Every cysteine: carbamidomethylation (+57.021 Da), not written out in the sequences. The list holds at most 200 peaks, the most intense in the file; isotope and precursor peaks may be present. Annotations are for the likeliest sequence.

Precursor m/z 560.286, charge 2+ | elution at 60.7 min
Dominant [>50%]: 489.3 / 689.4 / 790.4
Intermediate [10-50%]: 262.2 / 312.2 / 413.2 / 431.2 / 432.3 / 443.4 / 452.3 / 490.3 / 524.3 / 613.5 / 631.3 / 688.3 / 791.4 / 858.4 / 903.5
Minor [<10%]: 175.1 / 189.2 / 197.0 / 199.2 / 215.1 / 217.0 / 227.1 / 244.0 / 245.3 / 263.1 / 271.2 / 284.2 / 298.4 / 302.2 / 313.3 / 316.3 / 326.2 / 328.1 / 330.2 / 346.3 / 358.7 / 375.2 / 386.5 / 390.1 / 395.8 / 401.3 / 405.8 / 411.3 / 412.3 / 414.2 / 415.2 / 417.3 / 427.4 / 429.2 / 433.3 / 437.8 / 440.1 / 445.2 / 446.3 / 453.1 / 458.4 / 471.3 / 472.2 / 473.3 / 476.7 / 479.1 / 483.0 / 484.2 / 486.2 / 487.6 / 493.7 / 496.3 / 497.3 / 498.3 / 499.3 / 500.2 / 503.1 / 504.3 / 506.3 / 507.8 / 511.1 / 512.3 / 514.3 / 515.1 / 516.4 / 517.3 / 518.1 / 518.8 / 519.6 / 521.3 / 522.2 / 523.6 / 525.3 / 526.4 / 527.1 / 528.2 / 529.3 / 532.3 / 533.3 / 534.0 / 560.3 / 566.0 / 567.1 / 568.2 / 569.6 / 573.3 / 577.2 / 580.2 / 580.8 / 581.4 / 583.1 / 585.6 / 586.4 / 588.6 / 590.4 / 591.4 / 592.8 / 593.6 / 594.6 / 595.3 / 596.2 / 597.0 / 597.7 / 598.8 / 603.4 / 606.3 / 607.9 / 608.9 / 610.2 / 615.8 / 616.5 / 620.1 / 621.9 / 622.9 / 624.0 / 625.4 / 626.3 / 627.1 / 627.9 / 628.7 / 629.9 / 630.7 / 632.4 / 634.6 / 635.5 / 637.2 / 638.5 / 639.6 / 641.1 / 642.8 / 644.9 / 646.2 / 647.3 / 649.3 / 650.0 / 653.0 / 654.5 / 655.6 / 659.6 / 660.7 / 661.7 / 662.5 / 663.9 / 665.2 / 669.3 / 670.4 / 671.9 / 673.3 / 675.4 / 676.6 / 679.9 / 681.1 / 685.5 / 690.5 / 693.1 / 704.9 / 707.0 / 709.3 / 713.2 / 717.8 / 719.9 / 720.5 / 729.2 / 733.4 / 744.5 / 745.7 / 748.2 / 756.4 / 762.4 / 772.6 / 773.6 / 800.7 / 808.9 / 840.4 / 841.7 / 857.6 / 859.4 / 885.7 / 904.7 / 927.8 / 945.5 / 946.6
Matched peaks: y1 175.1, y2 262.2, y3 375.2, y4 432.3, y5 489.3, y7 689.4, y8 790.4, y9 903.5, y9^2 452.3, b3 330.2, b4 431.2, b6 631.3, b7 688.3, b9 858.4, b10 945.5, y9-18^2 443.4, b3-18 312.2, b4-18 413.2, b7-18 670.4, b9-18 840.4, a3 302.2, b4-18 M+1 414.2, y4 M+1 433.3, y5 M+1 490.3, b6 M+1 632.4, y7 M+1 690.5, y8 M+1 791.4, b9 M+1 859.4, b10 M+1 946.6
Candidates:
#1 DTITEAGGLSR: high, 99%
Chemical formula: C45H78N14O19
Share of listed intensity explained: 50%
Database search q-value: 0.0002
Order taken from the database: D1-T2, E5-A6

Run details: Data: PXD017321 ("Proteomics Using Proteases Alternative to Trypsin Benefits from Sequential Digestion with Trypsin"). Sampled organism(s): Schizosaccharomyces pombe OY26. The sample: strain: oy26; material: whole cell lysate; extract: in-gel digest with AspN. The digestion used Asp-N. Peptides were fragmented with CID and the spectra were recorded on LTQ Orbitrap Elite. Low-resolution MS/MS; allow 0.5 m/z on fragment masses.